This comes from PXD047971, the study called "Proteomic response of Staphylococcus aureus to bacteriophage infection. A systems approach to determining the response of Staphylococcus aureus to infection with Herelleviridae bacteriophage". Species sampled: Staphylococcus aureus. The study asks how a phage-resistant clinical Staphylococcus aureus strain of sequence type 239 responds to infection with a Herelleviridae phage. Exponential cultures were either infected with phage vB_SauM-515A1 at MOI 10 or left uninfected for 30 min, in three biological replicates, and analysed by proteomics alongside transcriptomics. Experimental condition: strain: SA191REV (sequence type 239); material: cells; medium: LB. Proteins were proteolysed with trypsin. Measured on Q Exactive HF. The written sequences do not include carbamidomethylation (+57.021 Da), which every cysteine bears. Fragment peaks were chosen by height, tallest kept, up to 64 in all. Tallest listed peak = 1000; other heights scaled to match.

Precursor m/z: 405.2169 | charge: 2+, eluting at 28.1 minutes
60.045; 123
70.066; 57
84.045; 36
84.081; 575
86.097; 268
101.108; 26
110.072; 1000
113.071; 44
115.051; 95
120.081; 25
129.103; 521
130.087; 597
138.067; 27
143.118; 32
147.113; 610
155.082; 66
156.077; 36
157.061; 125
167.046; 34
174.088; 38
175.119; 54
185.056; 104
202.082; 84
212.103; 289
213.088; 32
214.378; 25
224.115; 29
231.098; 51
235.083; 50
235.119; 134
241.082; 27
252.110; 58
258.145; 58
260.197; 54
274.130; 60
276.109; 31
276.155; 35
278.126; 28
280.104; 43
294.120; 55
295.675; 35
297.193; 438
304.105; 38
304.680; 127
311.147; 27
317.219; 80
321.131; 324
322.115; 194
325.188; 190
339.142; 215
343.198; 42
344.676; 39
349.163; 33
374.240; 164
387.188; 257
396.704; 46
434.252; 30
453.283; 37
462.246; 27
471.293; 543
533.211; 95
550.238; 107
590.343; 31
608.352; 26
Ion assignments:
147.11  y1
260.20  y2
317.22  y3
374.24  y4
471.29  y5
608.35  y6
304.68  y6++
202.08  b2
339.14  b3
550.24  b6
129.10  y1-H2O
130.09  y1-NH3
185.06  b2-NH3
321.13  b3-H2O
322.12  b3-NH3
533.21  b6-NH3
60.05  a1
174.09  a2
311.15  a3
396.70  prec-NH3++
115.05  int. GG
155.08  int. PG
212.10  int. PGG
224.12  int. NH-CO
235.12  int. HP
252.11  int. NH
325.19  int. PGGI
349.16  int. NHP
70.07  immonium P
84.08  immonium K-NH3
86.10  immonium L/I
101.11  immonium K
110.07  immonium H
ID: SNHPGGIK
Confidence: very high
Other candidates: none found
PTMs: none
Precursor mass error: +0.1 ppm
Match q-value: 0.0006
Protein: Large ribosomal subunit protein uL13 (rplM, Q99S51)
Position in protein: 79-86
Observed mass: 808.419 Da
Termini: one end was not made by the enzyme